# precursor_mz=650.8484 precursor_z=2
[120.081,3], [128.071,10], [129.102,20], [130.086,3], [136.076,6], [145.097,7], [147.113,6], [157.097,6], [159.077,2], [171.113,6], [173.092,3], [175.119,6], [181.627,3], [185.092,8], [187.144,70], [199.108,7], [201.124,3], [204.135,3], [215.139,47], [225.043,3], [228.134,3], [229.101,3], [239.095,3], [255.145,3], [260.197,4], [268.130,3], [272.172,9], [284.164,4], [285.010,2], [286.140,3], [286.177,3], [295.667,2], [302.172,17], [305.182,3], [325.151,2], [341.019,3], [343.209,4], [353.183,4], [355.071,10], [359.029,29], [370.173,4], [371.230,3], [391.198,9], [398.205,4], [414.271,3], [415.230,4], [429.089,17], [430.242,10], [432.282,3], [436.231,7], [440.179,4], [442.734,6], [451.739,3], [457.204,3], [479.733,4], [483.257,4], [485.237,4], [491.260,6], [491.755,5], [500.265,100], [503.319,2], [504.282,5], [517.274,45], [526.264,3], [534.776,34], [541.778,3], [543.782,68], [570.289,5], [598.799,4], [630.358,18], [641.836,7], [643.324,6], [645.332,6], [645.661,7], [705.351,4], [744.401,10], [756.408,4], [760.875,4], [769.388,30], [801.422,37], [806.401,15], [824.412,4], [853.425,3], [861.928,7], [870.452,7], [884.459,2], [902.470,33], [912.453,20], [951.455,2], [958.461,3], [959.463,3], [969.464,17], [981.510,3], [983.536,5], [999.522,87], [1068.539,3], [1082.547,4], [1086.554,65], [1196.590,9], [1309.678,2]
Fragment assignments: y1 +R (175.12), y2 +P (272.17), y3 +A (343.21), y4 +S (430.24), y5 +S (517.27), y6 +I (630.36), y7 +N (744.40), y8 +G (801.42), y9 +T (902.47), y9++ (451.74), y10 +P (999.52), y11 +S (1086.55), y11++ (543.78), b2 +TL (215.14), b3 +S (302.17), y2-NH3 (255.15), y9-H2O (884.46), y9-H2O++ (442.73), y10-H2O (981.51), y10-H2O++ (491.26), y10-NH3++ (491.76), y11-H2O (1068.54), y11-H2O++ (534.78), b3-H2O (284.16), a2 (187.14), parent-H2O++ (641.84), internal-SP-CO (157.10), internal-TG (159.08), internal-PT-CO (171.11), internal-SP (185.09), internal-PT (199.11), internal-LS (201.12), internal-NI (228.13), internal-SPT-H2O (268.13), internal-SPT (286.14), internal-PTGN (370.17), internal-PTGNI (483.26), internal-PTGNIS (570.29)
Top candidate: TLSPTGNISSAPR
P(correct): 0.99
Chemical formula: C54H93N17O20
Precursor error: +3.0 ppm
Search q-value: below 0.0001
Observed mass: 1299.682 Da
Order not fixed by the main ion series: T1-L2
Further peaks fit a co-eluting peptide: KTGQPMINLYTDRETGK, 3+, precursor 651.34. Ions: y1 (147.11), y2 (204.14), y3 (305.18), b4 (415.23), b6 (643.32), y6 (705.35), b7 (756.41), y7 (806.40), b8 (870.45), y8 (969.46), b9 (983.54), y9 (1082.55), y10 (1196.59), y11 (1309.68)

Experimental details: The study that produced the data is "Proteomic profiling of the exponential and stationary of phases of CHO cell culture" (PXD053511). The sample was prepared from Cricetulus griseus. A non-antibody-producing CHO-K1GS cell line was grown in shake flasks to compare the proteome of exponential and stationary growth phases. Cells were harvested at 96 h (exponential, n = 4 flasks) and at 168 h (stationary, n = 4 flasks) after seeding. Conditions of this sample: strain: CHO-K1GS (non-antibody producing); material: cell pellet; medium: CD FortiCHO with 4 mM L-glutamine; treatment: cycloheximide before harvest; dose: 100 µg/ml for 5 min; time: 96 h (exponential phase). The protease used was trypsin. Acquisition: HCD on Orbitrap Eclipse.